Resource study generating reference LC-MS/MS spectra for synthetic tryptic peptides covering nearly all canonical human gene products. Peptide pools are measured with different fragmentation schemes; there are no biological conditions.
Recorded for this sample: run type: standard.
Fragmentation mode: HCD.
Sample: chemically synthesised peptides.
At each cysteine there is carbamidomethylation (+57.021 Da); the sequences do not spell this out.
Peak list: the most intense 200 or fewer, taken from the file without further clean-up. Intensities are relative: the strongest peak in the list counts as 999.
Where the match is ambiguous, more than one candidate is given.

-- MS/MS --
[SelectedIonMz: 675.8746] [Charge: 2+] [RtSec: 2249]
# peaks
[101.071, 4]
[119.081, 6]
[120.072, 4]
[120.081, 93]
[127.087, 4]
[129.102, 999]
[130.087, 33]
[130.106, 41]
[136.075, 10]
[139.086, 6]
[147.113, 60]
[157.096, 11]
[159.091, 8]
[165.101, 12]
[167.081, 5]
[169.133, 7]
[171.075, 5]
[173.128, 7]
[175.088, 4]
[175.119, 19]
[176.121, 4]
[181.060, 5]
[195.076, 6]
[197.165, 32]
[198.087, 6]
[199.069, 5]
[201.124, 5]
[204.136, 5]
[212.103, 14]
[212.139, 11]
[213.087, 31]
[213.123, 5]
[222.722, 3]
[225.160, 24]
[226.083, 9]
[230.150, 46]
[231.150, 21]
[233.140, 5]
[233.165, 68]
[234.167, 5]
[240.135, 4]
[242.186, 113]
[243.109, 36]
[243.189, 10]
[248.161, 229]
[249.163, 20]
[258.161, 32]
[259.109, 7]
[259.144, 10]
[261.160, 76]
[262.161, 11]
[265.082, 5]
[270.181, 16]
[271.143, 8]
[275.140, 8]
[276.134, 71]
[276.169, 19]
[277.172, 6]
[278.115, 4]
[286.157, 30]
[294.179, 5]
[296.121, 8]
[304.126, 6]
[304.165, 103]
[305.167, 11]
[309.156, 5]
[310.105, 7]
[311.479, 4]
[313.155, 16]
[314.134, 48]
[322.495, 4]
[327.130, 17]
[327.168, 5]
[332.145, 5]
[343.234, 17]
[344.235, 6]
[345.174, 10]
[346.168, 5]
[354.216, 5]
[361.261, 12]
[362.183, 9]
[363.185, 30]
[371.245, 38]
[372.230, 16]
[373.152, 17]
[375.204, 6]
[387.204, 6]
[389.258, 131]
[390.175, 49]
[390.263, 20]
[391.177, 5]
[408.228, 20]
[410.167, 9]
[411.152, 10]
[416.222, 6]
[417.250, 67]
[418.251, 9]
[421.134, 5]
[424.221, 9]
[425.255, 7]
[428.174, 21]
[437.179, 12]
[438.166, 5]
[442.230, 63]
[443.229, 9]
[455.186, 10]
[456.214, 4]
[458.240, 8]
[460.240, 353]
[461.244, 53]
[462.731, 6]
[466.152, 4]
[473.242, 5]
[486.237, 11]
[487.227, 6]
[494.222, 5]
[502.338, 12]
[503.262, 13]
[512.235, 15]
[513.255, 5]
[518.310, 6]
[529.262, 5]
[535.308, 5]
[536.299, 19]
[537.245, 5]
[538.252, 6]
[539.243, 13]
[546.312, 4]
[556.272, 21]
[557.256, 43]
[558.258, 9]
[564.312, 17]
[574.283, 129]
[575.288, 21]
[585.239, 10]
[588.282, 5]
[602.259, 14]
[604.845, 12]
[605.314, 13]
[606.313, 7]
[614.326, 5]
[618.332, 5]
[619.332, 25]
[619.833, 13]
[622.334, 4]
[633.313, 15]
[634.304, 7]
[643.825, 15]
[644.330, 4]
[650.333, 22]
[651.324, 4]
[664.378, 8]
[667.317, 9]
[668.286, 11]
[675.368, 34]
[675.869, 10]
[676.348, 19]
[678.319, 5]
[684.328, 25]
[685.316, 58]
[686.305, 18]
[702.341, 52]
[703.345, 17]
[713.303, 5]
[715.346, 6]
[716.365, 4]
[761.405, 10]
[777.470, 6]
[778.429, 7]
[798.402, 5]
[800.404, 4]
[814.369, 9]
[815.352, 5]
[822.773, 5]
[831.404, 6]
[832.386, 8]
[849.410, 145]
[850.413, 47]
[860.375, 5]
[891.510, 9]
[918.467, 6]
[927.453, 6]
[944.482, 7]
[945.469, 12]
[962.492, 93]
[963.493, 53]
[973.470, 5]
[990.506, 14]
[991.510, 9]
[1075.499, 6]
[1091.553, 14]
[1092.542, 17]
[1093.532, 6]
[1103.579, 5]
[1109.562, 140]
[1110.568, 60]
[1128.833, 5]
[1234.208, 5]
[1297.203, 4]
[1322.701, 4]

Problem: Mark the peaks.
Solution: 147.113 y1 +K | 248.161 y2 +T | 363.185 y3 +D | 460.240 y4 +P | 574.283 y5 +N | 702.341 y6 +Q | 849.410 y7 +F | 962.492 y8 +L | 1109.562 y9 +F | 619.332 y10^2+ +K | 242.186 b2 +IK | 389.258 b3 +F | 502.338 b4 +L | 777.470 b6 +FQ | 891.510 b7 +N | 1103.579 b9 +PD | 129.102 y1-H2O | 130.087 y1-NH3 | 230.150 y2-H2O | 345.174 y3-H2O | 442.230 y4-H2O | 556.272 y5-H2O | 557.256 y5-NH3 | 684.328 y6-H2O | 685.316 y6-NH3 | 831.404 y7-H2O | 832.386 y7-NH3 | 944.482 y8-H2O | 945.469 y8-NH3 | 473.242 y8-NH3^2+ | 1091.553 y9-H2O | 1092.542 y9-NH3 | 225.160 b2-NH3 | 371.245 b3-H2O | 372.230 b3-NH3 | 361.261 a3 | 212.103 int(NP) | 213.087 int(PD) | 233.165 int(FL-CO) | 243.109 int(QN) | 261.160 int(FL) | 276.134 int(FQ) | 276.169 int(KF) | 314.134 int(PDT) | 327.130 int(NPD) | 390.175 int(FQN) | 408.228 int(FLF) | 455.186 int(QNPD) | 487.227 int(FQNP) | 503.262 int(LFQN) | 101.071 immonium Q | 120.081 immonium F | 130.106 y1-H2O M+1 | 234.167 int(FL-CO) M+1 | 243.189 b2 M+1 | 249.163 y2 M+1 | 262.161 int(FL) M+1 | 277.172 int(KF) M+1 | 390.263 b3 M+1 | 391.177 int(FQN) M+1 | 461.244 y4 M+1 | 558.258 y5-NH3 M+1 | 575.288 y5 M+1 | 619.833 y10^2+ M+1 | 703.345 y6 M+1 | 850.413 y7 M+1 | 963.493 y8 M+1 | 1110.568 y9 M+1

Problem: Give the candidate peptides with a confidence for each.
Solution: IKFLFQNPDTK
Posterior probability: 0.99

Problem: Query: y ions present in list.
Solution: y1, y2, y3, y4, y5, y6, y7, y8, y9 and y10.

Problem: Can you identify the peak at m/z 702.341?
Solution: The peak at m/z 702.341 belongs to y6, i.e. the last 6 residues (QNPDTK), charge 1+.

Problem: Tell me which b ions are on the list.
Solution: b2, b3, b4, b6, b7 and b9.